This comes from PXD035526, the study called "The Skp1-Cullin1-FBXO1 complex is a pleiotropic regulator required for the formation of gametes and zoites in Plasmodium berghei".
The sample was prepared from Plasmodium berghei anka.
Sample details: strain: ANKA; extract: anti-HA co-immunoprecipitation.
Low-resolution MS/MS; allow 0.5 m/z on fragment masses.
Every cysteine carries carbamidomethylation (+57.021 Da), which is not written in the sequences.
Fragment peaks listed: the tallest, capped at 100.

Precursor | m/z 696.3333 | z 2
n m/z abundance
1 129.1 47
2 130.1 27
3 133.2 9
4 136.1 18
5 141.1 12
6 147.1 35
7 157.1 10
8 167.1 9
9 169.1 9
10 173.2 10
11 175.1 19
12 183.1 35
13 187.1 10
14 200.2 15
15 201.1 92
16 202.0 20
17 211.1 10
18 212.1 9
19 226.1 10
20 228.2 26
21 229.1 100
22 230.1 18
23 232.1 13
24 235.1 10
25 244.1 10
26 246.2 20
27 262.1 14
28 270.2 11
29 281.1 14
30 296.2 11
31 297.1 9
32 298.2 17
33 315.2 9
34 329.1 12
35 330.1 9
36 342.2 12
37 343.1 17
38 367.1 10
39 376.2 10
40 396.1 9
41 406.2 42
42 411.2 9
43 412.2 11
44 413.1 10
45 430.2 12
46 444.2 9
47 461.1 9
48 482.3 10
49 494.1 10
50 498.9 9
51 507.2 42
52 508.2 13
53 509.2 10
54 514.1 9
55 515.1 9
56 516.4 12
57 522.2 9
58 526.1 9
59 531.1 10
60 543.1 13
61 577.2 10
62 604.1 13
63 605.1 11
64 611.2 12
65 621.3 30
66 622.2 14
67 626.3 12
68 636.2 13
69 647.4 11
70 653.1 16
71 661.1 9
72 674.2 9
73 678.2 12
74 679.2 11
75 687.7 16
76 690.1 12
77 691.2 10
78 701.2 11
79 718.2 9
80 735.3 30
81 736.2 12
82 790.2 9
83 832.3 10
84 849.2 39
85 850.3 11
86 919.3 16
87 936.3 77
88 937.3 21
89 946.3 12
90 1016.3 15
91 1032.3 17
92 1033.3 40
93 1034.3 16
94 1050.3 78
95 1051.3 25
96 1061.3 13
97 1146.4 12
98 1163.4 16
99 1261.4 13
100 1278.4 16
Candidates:
1) IDINSNNNTCVK | 0.99
Mods: only the fixed ones
Chemical formula: C55H94N18O22S
Calculated monoisotopic mass: 1390.6511 Da
Precursor mass error: +0.7 ppm
Intensity explained: 47%
Bond coverage: 11 of 11
Residues whose order the peaks leave open: none
Assignments: 129.1 -> y1-H2O; 147.1 -> y1; 201.1 -> a2; 211.1 -> b2-H2O; 228.2 -> y2-H2O; 229.1 -> b2; 246.2 -> y2; 342.2 -> b3; 406.2 -> y3; 507.2 -> y4; 508.2 -> y4 isotope; 621.3 -> y5; 622.2 -> y5 isotope; 718.2 -> y6-NH3; 735.3 -> y6; 736.2 -> y6 isotope; 849.2 -> y7; 850.3 -> y7 isotope; 936.3 -> y8; 937.3 -> y8 isotope; 1050.3 -> y9; 1051.3 -> y9 isotope; 1146.4 -> b10; 1163.4 -> y10; 1278.4 -> y11